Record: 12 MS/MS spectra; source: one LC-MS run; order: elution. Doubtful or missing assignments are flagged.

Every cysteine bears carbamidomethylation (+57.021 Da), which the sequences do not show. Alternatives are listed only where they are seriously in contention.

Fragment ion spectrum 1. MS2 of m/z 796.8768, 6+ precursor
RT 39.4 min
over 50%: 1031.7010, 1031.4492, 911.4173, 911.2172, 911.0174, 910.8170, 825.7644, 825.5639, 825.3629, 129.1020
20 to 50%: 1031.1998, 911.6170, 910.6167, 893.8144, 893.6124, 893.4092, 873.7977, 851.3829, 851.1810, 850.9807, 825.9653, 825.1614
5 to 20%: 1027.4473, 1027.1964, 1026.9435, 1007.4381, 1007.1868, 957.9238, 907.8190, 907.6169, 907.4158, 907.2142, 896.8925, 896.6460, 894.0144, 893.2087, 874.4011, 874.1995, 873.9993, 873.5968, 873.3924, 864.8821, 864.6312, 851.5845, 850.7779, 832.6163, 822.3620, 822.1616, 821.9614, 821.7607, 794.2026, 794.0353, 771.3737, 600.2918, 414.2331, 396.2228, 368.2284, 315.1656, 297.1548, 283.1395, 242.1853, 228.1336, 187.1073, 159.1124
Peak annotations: nothing assigned
Likeliest peptide: no peptide assigned

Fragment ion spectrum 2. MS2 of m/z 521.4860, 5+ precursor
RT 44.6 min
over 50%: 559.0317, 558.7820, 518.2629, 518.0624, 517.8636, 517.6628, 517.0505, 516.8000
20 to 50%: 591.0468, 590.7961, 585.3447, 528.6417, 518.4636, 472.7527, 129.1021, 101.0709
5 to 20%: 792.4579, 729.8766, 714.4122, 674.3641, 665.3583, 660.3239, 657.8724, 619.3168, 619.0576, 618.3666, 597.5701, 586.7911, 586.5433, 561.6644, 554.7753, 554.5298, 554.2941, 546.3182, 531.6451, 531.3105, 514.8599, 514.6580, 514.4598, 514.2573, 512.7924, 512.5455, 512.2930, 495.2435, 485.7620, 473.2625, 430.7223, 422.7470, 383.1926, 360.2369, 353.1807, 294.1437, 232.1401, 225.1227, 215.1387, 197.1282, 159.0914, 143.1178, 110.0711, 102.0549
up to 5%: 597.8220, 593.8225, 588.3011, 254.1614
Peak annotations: nothing assigned
Likeliest peptide: no confident match

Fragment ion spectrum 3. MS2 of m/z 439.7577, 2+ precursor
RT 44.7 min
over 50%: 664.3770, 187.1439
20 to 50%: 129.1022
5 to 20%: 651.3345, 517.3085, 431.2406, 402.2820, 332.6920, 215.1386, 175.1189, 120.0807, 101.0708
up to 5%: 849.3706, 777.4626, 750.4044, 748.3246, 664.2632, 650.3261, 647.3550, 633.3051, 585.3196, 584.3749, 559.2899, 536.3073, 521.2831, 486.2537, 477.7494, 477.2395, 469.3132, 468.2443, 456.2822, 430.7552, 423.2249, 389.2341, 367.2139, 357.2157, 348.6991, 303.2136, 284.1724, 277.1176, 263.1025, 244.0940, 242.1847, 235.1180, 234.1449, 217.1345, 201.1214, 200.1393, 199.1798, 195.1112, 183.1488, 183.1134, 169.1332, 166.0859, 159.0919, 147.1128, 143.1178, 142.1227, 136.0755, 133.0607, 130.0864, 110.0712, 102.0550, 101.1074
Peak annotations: 175.12 y1 +R; 303.21 y2 +K; 402.28 y3 +V; 517.31 y4 +D; 664.38 y5 +F; 332.69 y5++; 777.46 y6 +I; 389.23 y6++; 215.14 b2 +TI; 647.36 y5-NH3; 187.14 a2; 430.76 p-H2O++; 431.24 p-NH3++; 263.10 int FD; 101.11 K immonium; 120.08 F immonium
Likeliest peptide: TIFDVKR 0.95
Backbone bonds with an ion: 6 of 6
Stretches of unproven order: none

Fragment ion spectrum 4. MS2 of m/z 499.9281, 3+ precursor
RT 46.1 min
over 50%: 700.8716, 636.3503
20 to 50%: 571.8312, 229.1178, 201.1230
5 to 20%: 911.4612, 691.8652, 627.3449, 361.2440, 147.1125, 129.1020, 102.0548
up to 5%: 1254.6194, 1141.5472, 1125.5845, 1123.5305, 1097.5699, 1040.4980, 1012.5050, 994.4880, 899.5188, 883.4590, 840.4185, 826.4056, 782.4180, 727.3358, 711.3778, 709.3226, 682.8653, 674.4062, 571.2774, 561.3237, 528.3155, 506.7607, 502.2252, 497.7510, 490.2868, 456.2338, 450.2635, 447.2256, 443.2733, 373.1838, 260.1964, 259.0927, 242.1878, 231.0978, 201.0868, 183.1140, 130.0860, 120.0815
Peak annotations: 147.11 y1 +K; 994.49 y9; 1141.55 y10 +F; 571.28 y10++; 201.12 b2 +SL; 497.75 b10++; 129.10 y1-H2O; 130.09 y1-NH3; 840.42 y8-NH3; 1123.53 y10-H2O; 183.11 b2-H2O; 102.05 E immonium; 120.08 F immonium
Likeliest peptide: SLGVFHPNAALEDK 0.70

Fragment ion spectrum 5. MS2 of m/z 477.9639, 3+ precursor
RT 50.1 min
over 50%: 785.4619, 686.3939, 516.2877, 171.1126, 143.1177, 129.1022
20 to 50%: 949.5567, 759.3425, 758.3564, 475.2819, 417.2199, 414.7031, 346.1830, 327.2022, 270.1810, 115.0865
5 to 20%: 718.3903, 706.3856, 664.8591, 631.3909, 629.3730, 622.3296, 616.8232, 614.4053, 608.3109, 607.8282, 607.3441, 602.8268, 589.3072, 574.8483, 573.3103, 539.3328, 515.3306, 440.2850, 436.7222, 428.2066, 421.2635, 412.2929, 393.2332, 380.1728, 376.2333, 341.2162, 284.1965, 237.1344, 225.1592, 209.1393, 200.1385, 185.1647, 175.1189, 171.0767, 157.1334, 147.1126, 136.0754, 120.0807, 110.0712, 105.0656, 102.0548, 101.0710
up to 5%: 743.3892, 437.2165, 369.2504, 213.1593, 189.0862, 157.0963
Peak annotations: nothing assigned
Likeliest peptide: unidentified

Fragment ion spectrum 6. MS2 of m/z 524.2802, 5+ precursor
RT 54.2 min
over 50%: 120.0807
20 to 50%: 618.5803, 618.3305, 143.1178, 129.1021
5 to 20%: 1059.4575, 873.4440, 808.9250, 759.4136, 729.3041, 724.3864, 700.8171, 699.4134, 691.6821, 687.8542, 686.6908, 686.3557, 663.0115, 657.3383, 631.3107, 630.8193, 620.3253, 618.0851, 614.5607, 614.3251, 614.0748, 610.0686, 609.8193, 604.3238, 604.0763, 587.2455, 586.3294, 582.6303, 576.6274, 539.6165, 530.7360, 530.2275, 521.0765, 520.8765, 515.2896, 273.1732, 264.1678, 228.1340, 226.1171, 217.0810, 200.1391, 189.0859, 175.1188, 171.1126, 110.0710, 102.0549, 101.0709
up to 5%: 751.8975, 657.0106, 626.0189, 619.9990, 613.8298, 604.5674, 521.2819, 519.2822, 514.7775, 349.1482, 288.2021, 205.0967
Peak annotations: nothing assigned
Likeliest peptide: no peptide assigned

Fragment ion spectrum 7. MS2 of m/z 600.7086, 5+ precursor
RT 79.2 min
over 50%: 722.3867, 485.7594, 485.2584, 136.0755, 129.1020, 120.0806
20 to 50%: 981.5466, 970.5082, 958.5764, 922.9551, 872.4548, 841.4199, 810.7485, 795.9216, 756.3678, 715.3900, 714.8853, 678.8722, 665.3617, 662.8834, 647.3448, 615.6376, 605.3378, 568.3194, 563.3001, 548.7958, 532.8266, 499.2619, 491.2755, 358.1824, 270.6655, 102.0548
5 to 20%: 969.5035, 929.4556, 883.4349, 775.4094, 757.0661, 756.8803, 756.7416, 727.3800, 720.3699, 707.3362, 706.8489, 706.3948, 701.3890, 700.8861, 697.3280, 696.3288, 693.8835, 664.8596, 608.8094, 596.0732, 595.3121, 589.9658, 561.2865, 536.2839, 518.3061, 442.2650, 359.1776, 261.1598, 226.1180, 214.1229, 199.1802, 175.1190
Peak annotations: 706.85 y12++; 756.37 y13++ +V; 841.42 y15++ +GI; 561.29 y15+++; 922.96 y16++ +Y; 615.64 y16+++; 214.12 b3 +VGG; 929.46 b9; 358.18 y3-NH3; 970.51 y17-H2O++; 129.10 a2; 442.27 int VVDK; 102.05 E immonium; 136.08 Y immonium
Likeliest peptide: VGGKLEDTELIYGIVVDKDMSHPQMPK 0.35

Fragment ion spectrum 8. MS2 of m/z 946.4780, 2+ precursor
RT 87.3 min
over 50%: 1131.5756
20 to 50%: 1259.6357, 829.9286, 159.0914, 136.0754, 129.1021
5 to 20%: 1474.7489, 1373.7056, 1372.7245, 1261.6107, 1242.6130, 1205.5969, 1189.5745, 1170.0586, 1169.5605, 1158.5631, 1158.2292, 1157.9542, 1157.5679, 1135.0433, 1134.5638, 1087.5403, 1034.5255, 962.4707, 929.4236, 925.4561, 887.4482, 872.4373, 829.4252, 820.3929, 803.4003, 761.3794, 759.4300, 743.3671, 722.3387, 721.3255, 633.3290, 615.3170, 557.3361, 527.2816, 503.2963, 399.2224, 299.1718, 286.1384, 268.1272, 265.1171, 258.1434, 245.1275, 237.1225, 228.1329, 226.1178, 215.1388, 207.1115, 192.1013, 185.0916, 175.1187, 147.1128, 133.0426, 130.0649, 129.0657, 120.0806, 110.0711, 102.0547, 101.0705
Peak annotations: 175.12 y1 +R; 721.33 y6; 820.39 y7 +V; 1034.53 y9 +TI; 1131.58 y10 +P; 1259.64 y11 +Q; 1372.72 y12 +L; 829.43 y15++ +PST; 633.33 b6; 761.38 b7 +Q; 1242.61 y11-NH3; 615.32 b6-H2O; 743.37 b7-H2O; 207.11 a2; 258.14 int VSA; 268.13 int PST-H2O; 286.14 int PST; 399.22 int PSTL; 527.28 int PSTLQ; 101.07 Q immonium; 120.08 F immonium; 159.09 W immonium
Likeliest peptide: FSPSTLQPTIVSASWDR 0.99
Backbone bonds with an ion: 8 of 16
Stretches of unproven order: F1-S2, P3-T5, T9-I10, S12-D16

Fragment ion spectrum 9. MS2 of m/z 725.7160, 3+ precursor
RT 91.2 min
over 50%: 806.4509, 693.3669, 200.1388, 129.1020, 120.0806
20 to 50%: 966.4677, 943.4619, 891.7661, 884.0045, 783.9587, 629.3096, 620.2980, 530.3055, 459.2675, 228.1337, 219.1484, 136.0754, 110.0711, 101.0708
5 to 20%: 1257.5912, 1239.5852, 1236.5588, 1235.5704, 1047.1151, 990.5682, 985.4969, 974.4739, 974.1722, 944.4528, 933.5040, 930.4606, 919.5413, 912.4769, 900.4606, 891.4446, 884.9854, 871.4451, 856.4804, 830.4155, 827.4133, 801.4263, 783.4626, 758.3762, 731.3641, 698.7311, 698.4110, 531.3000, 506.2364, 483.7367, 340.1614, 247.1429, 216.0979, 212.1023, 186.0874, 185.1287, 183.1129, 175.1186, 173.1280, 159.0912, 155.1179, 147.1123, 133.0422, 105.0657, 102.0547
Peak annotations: nothing assigned
Likeliest peptide: no reliable match

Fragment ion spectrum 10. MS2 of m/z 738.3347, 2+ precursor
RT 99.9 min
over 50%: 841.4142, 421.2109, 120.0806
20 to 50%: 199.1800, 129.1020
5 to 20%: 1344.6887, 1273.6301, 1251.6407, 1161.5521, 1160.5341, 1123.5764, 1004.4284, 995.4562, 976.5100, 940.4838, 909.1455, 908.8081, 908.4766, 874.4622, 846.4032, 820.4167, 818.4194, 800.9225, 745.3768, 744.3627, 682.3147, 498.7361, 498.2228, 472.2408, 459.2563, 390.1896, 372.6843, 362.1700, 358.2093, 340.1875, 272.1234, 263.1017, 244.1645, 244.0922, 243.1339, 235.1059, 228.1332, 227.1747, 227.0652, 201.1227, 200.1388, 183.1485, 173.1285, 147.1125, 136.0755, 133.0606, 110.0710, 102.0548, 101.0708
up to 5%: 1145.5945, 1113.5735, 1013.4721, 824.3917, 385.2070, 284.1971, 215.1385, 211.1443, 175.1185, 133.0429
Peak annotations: nothing assigned
Likeliest peptide: unassigned
Some peaks fit a peptide that may have been co-isolated: IIGVDLLTNRFEQAKQFGVTDFVNPK (4+), giving 147.11 y1; 227.17 b2; 244.16 y2; 284.20 b3; 358.21 y3; 820.42 y7; 976.51 y9; 1123.58 y10; 1251.64 y11

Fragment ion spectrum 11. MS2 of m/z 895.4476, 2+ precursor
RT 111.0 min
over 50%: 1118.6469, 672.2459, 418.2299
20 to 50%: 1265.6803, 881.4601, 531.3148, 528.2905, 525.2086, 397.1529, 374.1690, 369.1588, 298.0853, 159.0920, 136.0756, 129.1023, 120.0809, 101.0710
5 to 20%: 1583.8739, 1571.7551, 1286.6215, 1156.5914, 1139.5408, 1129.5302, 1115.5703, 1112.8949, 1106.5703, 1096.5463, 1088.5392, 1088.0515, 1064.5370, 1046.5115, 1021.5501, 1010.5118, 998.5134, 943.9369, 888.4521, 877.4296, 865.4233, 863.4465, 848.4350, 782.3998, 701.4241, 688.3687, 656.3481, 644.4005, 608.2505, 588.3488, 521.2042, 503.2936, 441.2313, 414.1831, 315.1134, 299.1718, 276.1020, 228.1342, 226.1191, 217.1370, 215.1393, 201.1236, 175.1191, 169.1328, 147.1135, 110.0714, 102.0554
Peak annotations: nothing assigned
Likeliest peptide: no confident match

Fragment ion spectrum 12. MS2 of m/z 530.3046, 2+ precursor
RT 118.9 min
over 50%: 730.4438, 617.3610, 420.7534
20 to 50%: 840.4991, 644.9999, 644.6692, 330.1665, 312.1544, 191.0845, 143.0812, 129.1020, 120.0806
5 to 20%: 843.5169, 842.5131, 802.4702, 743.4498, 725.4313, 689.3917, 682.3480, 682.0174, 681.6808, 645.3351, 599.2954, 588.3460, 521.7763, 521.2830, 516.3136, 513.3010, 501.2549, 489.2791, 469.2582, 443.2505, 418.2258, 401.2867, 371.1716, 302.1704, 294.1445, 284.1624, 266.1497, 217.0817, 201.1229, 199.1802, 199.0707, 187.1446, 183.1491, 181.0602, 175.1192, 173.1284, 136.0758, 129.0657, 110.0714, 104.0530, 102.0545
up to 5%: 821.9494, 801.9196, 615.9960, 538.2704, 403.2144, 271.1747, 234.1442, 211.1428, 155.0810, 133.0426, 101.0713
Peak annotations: 175.12 y1 +R; 401.29 y3 +LL; 516.31 y4 +D; 617.36 y5 +T; 730.44 y6 +I; 217.08 b2 +(ac)-SS; 330.17 b3 +L; 443.25 b4 +I; 271.17 y2-NH3; 199.07 b2-H2O; 312.15 b3-H2O; 102.05 a1; 302.17 a3
Likeliest peptide: (ac)-SSLITDLLR 0.95
Backbone bonds with an ion: 6 of 8
Stretches of unproven order: S1-S2

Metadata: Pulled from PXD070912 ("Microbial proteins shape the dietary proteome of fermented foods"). Metaproteomic survey of 17 fermented foods, each analysed in triplicate, to measure how much microbial protein contributes to the food proteome. This subset holds three tempeh runs. Bead-beating lysis in 5% SDS, S-Trap digestion with trypsin, 1 µg peptides on 75 cm PepMap C18 nanoLC, 140 min gradient, Orbitrap Exploris 480 DDA top-15. Recorded for this sample: material: tempeh; extract: SDS lysate, S-Trap tryptic peptides. The sample was digested using trypsin. The mass spectrometer used was Orbitrap Exploris 480, with HCD as the fragmentation method.